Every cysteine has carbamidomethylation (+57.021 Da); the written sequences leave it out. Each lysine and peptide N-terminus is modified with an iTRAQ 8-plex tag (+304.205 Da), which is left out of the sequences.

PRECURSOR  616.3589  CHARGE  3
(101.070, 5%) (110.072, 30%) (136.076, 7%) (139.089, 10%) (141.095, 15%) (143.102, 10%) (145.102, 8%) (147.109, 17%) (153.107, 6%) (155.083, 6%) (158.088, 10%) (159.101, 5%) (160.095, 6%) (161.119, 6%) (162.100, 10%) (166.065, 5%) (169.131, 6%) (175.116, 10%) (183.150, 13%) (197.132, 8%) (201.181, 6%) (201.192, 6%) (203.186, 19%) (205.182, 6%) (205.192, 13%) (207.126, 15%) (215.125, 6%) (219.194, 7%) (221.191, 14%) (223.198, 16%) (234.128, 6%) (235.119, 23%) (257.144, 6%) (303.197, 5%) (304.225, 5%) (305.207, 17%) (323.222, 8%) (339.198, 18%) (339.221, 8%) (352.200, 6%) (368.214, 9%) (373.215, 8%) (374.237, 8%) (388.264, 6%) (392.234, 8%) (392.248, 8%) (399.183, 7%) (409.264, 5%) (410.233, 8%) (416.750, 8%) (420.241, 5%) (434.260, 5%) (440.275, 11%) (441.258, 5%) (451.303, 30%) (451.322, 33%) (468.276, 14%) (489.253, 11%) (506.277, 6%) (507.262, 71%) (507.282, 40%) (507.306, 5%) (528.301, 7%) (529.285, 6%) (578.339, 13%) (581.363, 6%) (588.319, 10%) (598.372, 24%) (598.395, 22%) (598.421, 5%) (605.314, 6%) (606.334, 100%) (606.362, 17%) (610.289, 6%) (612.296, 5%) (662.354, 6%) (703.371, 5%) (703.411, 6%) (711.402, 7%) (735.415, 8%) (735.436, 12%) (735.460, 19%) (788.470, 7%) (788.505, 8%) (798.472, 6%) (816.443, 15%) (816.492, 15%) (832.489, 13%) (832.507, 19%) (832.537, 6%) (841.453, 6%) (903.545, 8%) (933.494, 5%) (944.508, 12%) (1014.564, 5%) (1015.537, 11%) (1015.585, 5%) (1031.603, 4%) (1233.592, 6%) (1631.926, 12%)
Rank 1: SDVPIQAPHFK
Conf.: 99%
Molecular formula: C71[13C]14H135N21[15N]2O22
Monoisotopic mass: 1846.0562 Da
Mass error: -0.7 ppm
Cleavages seen: 10 of 10
Precursor neutral mass: 1846.055 Da
Order taken from the database: none
Fragment matches: 101.070 [imm Q]; 110.072 [imm H]; 392.248 [b(1)]; 416.750 [y(4)++]; 451.322 [y(1)]; 489.253 [b(2)-H2O]; 507.262 [b(2)]; 578.339 [a(3)]; 581.363 [y(2)-NH3]; 588.319 [b(3)-H2O]; 598.395 [y(2)]; 606.334 [b(3)]; 703.411 [b(4)]; 735.436 [y(3)]; 798.472 [b(5)-H2O]; 816.492 [b(5)]; 832.507 [y(4)]; 903.545 [y(5)]; 1014.564 [y(6)-NH3]; 1015.585 [b(7)]; 1031.603 [y(6)]

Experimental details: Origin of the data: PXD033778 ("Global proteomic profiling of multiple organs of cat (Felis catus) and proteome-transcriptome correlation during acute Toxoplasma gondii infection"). Organism(s): Felis catus. The sample: time: 7 days post-infection. Peptides were produced with trypsin as the protease. Instrument | TripleTOF 5600.